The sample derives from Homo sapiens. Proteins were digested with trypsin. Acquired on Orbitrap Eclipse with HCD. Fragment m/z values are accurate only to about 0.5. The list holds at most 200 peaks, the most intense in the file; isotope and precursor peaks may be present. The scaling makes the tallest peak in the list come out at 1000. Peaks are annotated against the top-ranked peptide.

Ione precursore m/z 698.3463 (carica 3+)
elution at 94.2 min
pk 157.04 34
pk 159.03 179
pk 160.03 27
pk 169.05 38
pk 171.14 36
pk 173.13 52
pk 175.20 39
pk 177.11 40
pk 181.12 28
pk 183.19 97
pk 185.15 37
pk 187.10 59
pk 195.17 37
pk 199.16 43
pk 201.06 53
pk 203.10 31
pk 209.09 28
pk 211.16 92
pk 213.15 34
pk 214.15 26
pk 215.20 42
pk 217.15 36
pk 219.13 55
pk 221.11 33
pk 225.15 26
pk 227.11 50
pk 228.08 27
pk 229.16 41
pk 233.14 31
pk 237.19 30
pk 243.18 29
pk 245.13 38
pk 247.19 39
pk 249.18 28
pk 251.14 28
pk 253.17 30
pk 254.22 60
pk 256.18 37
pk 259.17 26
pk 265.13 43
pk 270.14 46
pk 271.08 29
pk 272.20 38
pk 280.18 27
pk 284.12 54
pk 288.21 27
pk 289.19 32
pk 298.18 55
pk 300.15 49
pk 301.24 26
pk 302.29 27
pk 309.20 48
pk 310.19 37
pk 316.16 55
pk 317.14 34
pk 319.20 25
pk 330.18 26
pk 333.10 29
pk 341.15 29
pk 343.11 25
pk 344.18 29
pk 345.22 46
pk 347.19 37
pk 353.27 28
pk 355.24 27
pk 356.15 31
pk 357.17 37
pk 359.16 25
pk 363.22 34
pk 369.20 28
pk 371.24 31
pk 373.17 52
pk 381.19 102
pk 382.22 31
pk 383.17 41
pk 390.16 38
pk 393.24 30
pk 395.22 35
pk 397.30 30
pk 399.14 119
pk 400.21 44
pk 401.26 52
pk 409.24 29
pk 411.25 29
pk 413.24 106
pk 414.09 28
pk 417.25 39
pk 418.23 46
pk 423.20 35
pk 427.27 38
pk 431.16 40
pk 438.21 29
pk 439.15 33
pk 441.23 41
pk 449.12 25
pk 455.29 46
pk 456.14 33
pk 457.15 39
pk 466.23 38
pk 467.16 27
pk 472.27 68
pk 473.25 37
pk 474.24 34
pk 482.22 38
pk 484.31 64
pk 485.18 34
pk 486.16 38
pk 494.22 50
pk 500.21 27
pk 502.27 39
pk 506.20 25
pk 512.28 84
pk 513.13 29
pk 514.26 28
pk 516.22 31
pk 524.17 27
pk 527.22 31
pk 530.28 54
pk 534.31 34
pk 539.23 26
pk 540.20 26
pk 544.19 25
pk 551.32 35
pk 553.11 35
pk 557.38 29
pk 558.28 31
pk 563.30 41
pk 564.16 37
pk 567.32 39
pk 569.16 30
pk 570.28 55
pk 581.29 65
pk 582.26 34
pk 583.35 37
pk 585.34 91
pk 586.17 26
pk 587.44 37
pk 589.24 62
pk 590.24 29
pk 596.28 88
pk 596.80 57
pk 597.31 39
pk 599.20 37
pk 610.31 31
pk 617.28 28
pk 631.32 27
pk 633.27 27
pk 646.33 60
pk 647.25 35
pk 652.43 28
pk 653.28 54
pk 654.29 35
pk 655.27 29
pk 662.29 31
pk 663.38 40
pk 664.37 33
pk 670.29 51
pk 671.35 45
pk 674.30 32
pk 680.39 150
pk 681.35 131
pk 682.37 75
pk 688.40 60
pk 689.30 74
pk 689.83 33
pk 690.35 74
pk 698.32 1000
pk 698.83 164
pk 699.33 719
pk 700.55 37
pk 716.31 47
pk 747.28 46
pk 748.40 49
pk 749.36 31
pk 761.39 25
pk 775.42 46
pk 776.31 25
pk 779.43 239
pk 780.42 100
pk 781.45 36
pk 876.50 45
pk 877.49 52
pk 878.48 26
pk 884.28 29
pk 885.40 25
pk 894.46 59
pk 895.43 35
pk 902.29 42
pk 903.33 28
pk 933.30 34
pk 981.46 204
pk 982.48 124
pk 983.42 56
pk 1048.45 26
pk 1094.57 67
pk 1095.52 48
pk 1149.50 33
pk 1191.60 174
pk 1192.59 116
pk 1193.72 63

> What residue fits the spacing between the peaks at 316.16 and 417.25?
Gap of 101.09 observed, consistent with residue mass 101.05 for threonine (T).

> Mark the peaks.
y(3)+	347.19
y(4)+	418.23
y(5)+	581.29
y(6)+	682.37
y(7)+	779.43
y(8)+	894.46
y(9)+	981.46
y(10)+	1094.57
y(11)+	1191.60
y(11)++	596.28
y(12)++	689.30
b(2)+	245.13
b(3)+	316.16
b(4)+	417.25
b(5)+	530.28
b(6)+	716.31
b(2)-H2O+	227.11
b(4)-H2O+	399.14
b(5)-H2O+	512.28
immonium W	159.03
b(5)-H2O+ iso1	513.13
y(7)+ iso1	780.42
y(8)+ iso1	895.43
y(10)+ iso1	1095.52
y(11)+ iso1	1192.59

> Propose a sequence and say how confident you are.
{"EDATIWWPLSDPTYATVK": "99%"}

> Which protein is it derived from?
Inactive protein-arginine deiminase type-6 (PADI6, Q6TGC4), residues 69 to 86.

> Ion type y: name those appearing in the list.
y3, y4, y5, y6, y7, y8, y9, y10, y11 and y12.

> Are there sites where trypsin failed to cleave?
No, none.